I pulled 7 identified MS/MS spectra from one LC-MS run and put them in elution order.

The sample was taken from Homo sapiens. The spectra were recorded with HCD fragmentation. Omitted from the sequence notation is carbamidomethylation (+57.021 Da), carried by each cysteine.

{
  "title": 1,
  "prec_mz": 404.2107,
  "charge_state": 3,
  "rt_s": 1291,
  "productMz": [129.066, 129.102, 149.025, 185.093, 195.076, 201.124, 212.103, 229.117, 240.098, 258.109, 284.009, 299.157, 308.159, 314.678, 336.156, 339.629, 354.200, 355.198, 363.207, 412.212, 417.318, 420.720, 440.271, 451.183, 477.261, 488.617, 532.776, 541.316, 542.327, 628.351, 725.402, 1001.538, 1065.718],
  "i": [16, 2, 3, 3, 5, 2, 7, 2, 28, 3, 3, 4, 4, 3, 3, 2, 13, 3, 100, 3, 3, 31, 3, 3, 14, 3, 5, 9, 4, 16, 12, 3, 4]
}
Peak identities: 129.10 -> y(1)-H2O, 185.09 -> PS internal, 201.12 -> ID-CO internal, 229.12 -> ID internal, 240.10 -> b(2)-H2O, 258.11 -> b(2), 314.68 -> y(5)^2+, 354.20 -> y(6)-H2O^2+, 363.21 -> y(6)^2+, 412.21 -> y(7)-NH3^2+, 420.72 -> y(7)^2+, 440.27 -> y(3), 477.26 -> y(8)^2+, 532.78 -> y(9)-NH3^2+, 541.32 -> y(4), 628.35 -> y(5), 725.40 -> y(6)
First choice: EQIDPSTHRK
Est. probability: 0.99
Precursor error: +0.1 ppm
Organism: Homo sapiens
Stretches of unproven order: E1-Q2, H8-K10

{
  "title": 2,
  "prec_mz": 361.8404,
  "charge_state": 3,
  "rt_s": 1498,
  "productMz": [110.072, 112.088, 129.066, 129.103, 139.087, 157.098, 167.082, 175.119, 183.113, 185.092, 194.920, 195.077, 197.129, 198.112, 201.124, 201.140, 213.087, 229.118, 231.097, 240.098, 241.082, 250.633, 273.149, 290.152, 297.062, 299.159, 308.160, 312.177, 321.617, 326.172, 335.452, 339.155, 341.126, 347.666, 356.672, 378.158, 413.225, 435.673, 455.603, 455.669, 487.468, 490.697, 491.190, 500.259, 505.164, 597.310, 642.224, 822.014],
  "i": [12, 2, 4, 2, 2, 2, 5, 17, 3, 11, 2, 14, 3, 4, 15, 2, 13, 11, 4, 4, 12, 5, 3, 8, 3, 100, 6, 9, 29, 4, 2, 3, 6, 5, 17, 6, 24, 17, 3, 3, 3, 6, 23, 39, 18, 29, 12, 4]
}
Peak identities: 110.07 -> imm H, 112.09 -> imm R-NH3, 157.10 -> PS-CO internal, 167.08 -> PS-H2O internal, 175.12 -> y(1), 185.09 -> PS internal, 198.11 -> y(3)-H2O^2+, 201.12 -> ID-CO internal, 213.09 -> DP internal, 229.12 -> ID internal, 231.10 -> a(2), 241.08 -> b(2)-H2O, 250.63 -> y(4)^2+, 290.15 -> y(5)-H2O^2+, 299.16 -> y(5)^2+, 312.18 -> y(2), 326.17 -> IDP internal, 347.67 -> y(6)-H2O^2+, 356.67 -> y(6)^2+, 413.23 -> y(3), 500.26 -> y(4), 597.31 -> y(5)
First choice: EQ(deam)IDPSTHR
Est. probability: 0.99
Precursor error: +0.1 ppm
Organism: Homo sapiens
Stretches of unproven order: E1-I3

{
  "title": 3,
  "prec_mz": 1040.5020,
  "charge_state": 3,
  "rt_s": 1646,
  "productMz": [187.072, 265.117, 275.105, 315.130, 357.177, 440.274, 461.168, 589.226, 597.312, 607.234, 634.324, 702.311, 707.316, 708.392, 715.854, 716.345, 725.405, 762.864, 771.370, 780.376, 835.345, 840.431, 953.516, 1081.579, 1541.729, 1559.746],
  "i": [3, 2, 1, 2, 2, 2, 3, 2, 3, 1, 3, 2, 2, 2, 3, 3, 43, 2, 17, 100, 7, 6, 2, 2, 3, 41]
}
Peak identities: 187.07 -> GE internal, 315.13 -> GEQ internal, 357.18 -> QID internal, 440.27 -> y(3), 634.32 -> y(11)^2+, 715.85 -> y(12)^2+, 725.41 -> y(6), 771.37 -> y(13)-H2O^2+, 780.38 -> y(13)^2+, 840.43 -> y(7), 953.52 -> y(8), 1081.58 -> y(9), 1541.73 -> y(13)-H2O, 1559.75 -> y(13)
First choice: (ac)-TELLEEICDRMKEYGEQIDPSTHRK
Est. probability: 0.90
Precursor error: +4.6 ppm
Organism: Homo sapiens
Stretches of unproven order: T1-K12, G15-E16, P20-T22, H23-K25

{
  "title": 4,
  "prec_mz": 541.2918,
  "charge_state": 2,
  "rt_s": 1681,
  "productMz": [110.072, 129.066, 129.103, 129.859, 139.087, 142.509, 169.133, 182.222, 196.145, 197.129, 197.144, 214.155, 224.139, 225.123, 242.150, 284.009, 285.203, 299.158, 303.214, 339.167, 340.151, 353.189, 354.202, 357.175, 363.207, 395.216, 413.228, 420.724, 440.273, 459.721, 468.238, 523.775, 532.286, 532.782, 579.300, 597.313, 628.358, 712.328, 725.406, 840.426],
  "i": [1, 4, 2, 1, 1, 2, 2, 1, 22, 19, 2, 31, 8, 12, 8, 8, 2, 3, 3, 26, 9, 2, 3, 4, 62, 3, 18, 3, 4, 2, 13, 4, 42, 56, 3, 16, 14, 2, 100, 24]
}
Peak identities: 110.07 -> imm H, 129.10 -> y(1)-H2O, 214.16 -> a(2), 224.14 -> b(2)-H2O, 225.12 -> b(2)-NH3, 242.15 -> b(2), 285.20 -> y(2)-H2O, 303.21 -> y(2), 339.17 -> b(3)-H2O, 340.15 -> b(3)-NH3, 354.20 -> y(6)-H2O^2+, 357.18 -> b(3), 363.21 -> y(6)^2+, 395.22 -> THR internal, 420.72 -> y(7)^2+, 440.27 -> y(3), 459.72 -> b(8)-NH3^2+, 468.24 -> b(8)^2+, 532.29 -> p-H2O^2+, 532.78 -> p-NH3^2+, 579.30 -> PSTHR internal, 628.36 -> y(5), 725.41 -> y(6), 840.43 -> y(7)
First choice: QIDPSTHRK
Est. probability: 0.99
Precursor error: +1.3 ppm
Organism: Homo sapiens
Stretches of unproven order: Q1-I2, S5-T6

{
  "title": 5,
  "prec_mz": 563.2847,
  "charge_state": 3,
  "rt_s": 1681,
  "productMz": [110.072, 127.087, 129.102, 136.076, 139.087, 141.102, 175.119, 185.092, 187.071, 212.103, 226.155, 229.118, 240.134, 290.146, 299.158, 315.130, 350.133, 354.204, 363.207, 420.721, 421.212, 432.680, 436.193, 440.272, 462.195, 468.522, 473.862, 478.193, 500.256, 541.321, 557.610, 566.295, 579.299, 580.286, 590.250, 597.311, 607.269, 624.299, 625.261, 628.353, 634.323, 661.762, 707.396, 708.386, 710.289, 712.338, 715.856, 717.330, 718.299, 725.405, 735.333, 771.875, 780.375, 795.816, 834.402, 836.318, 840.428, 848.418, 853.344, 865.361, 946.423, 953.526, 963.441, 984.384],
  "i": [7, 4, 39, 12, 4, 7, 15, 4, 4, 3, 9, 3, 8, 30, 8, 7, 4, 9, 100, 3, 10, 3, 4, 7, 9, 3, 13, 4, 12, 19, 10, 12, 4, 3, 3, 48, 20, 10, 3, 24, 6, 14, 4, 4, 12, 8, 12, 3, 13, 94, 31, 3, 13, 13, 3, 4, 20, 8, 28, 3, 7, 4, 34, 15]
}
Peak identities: 110.07 -> imm H, 129.10 -> y(1)-H2O, 136.08 -> imm Y, 185.09 -> PS internal, 187.07 -> GE internal, 229.12 -> ID internal, 240.13 -> b(2)-H2O, 315.13 -> GEQ internal, 350.13 -> EYG internal, 354.20 -> y(6)-H2O^2+, 363.21 -> y(6)^2+, 420.72 -> y(7)^2+, 421.21 -> b(3), 440.27 -> y(3), 478.19 -> YGEQ internal, 541.32 -> y(4), 557.61 -> p-NH3^3+, 579.30 -> PSTHR internal, 590.25 -> b(5)-NH3, 607.27 -> b(5), 628.35 -> y(5), 634.32 -> y(11)^2+, 707.40 -> y(6)-H2O, 708.39 -> y(6)-NH3, 715.86 -> y(12)^2+, 717.33 -> b(6)-H2O, 718.30 -> b(6)-NH3, 725.41 -> y(6), 735.33 -> b(6), 780.38 -> y(13)^2+, 840.43 -> y(7), 848.42 -> b(7), 946.42 -> b(8)-NH3, 953.53 -> y(8), 963.44 -> b(8)
First choice: KEYGEQIDPSTHRK
Est. probability: 0.99
Precursor error: -0.2 ppm
Organism: Homo sapiens
Stretches of unproven order: G4-E5, H12-K14

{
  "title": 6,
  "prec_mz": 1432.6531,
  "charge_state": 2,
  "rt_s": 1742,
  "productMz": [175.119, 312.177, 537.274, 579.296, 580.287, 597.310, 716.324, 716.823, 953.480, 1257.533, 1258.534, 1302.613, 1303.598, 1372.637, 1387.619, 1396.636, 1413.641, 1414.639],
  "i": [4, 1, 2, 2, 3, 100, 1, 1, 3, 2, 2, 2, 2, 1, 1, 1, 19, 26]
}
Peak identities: 175.12 -> y(1), 312.18 -> y(2), 579.30 -> y(5)-H2O, 580.29 -> y(5)-NH3, 597.31 -> y(5), 716.32 -> y(12)^2+, 716.82 -> y(12)^2+ M+1, 953.48 -> y(8), 1302.61 -> y(11), 1413.64 -> y(12)-H2O, 1414.64 -> y(12)-H2O M+1
First choice: ELLEEICDRM(ox)KEYGEQIDPSTHR
Est. probability: 0.90
Precursor error: -7.0 ppm
Organism: Homo sapiens
Stretches of unproven order: E1-K11, Y13-E15, Q16-D18, P19-T21

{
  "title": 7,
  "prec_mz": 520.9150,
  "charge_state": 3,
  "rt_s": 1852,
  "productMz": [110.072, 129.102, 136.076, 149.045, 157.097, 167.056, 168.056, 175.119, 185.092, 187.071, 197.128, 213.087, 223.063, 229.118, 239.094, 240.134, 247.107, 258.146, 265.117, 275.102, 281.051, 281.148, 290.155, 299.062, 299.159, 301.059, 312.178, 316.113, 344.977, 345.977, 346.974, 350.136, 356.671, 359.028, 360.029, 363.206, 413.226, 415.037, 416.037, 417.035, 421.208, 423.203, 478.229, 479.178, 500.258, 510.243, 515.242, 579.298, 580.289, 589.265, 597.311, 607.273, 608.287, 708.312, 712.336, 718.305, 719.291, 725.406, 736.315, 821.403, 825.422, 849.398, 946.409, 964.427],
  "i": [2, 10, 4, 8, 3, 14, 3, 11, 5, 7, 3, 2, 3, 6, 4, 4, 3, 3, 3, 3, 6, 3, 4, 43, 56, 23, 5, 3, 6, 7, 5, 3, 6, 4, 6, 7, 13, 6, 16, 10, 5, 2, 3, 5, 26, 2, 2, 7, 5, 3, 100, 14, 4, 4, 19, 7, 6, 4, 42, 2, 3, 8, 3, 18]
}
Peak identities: 110.07 -> imm H, 136.08 -> imm Y, 157.10 -> PS-CO internal, 175.12 -> y(1), 185.09 -> PS internal, 187.07 -> GE internal, 213.09 -> DP internal, 229.12 -> ID internal, 240.13 -> b(2)-H2O, 258.15 -> b(2), 290.16 -> y(5)-H2O^2+, 299.16 -> y(5)^2+, 312.18 -> y(2), 316.11 -> GEQ(deam) internal, 350.14 -> EYG internal, 356.67 -> y(6)^2+, 413.23 -> y(3), 421.21 -> b(3), 478.23 -> b(4), 479.18 -> EYGE internal, 500.26 -> y(4), 515.24 -> p-NH3^3+, 579.30 -> y(5)-H2O, 580.29 -> y(5)-NH3, 589.27 -> b(5)-H2O, 597.31 -> y(5), 607.27 -> b(5), 708.31 -> y(12)-NH3^2+, 712.34 -> y(6), 718.31 -> b(6)-H2O, 719.29 -> b(6)-NH3, 736.32 -> b(6), 821.40 -> a(7), 825.42 -> y(7), 849.40 -> b(7), 946.41 -> b(8)-H2O, 964.43 -> b(8)
First choice: KEYGEQ(deam)IDPSTHR
Est. probability: 0.99
Precursor error: +1.0 ppm
Organism: Homo sapiens
Stretches of unproven order: K1-E2